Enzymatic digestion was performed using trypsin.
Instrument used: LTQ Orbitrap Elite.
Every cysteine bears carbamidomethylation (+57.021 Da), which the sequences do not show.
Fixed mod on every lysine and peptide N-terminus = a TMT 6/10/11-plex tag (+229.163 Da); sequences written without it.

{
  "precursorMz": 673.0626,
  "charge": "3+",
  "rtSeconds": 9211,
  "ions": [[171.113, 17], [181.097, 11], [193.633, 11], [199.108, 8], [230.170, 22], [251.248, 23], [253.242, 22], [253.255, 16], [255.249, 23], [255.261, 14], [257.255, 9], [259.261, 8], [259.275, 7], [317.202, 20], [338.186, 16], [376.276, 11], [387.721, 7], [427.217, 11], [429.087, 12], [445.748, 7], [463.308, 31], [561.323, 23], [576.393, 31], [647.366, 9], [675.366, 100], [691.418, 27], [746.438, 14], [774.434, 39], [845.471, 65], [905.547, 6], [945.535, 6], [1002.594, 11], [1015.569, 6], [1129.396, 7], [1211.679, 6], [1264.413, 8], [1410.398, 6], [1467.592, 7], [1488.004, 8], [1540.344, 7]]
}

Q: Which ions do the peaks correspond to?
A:
mz,ion
171.11,VA internal
181.10,PT-H2O internal
199.11,PT internal
230.17,tag ion
317.20,b1+
376.28,y1+
427.22,PTLD internal
463.31,y2+
561.32,b3+
576.39,y3+
675.37,b4+
691.42,y4+
746.44,a5+
774.43,b5+
845.47,b6+
905.55,y6+
1002.59,y7+
1015.57,b8+

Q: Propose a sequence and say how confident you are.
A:
#1 SPFNVAVAPTLDLSK (0.99)

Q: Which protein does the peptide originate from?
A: Calponin-homology (CH) domain-containing protein (A0A3Q2E459), residues 789 to 803.

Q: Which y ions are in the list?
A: y1, y2, y3, y4, y6 and y7.

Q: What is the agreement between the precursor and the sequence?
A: The error is -0.1 ppm relative to the theoretical m/z of 673.0627.

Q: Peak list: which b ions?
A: b1, b3, b4, b5, b6 and b8.